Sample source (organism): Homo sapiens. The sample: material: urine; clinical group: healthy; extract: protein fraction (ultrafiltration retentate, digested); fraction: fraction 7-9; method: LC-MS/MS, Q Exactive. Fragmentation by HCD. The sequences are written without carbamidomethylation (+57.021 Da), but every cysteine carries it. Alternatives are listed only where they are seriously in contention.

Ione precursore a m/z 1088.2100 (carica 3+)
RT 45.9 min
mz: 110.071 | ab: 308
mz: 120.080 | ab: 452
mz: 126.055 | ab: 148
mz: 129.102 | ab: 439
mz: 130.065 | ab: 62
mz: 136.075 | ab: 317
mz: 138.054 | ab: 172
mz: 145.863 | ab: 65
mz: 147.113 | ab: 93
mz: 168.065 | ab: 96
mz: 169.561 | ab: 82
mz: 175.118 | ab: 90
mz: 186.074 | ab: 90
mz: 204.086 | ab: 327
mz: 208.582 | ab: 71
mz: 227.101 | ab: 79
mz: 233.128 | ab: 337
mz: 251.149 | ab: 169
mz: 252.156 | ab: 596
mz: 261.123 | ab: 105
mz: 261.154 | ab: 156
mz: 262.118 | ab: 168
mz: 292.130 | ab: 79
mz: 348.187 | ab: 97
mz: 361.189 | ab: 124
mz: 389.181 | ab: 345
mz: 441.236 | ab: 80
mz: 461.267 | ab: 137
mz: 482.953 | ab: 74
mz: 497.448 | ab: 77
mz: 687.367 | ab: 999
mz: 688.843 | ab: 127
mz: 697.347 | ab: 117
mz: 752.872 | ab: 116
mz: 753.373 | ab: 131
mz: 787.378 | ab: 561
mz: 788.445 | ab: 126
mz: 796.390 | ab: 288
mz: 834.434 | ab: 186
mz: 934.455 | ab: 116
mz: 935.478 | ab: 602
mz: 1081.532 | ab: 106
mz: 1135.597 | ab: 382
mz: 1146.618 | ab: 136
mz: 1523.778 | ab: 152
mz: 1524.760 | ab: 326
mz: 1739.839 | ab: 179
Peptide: FNVLHWHIVDDQSFPYQSITFPELSNK as its M+1 isotope (very likely)
Modifications: none | Chemical formula: C153H217N37O43 | Share of listed intensity explained: 73% | Protein: Beta-hexosaminidase subunit beta (HEXB, P07686) | Position in protein: 231-257 | Observed mass: 3261.608 Da (M+1 peak) | Order not shown by the fragments: F1-N2, L4-H7, I8-V9, P15-Q17, S18-I19, P22-E23
Annotation: 110.07 (immonium H); 120.08 (immonium F); 129.10 (y1-H2O); 136.08 (immonium Y); 147.11 (y1); 227.10 (internal PE); 233.13 (internal PY-CO); 251.15 (internal LH); 261.12 (internal PY); 261.15 (y2); 262.12 (b2); 292.13 (internal YQ); 348.19 (y3); 361.19 (b3); 389.18 (internal PYQ); 461.27 (y4); 687.37 (y6); 688.84 (b11^2); 752.87 (b12^2); 753.37 (y13-H2O^2); 787.38 (b13-H2O^2); 796.39 (b13^2); 834.43 (y7); 934.46 (b7); 935.48 (y8); 1135.60 (y10); 1146.62 (b9); 1523.78 (y13); 1739.84 (y15-H2O)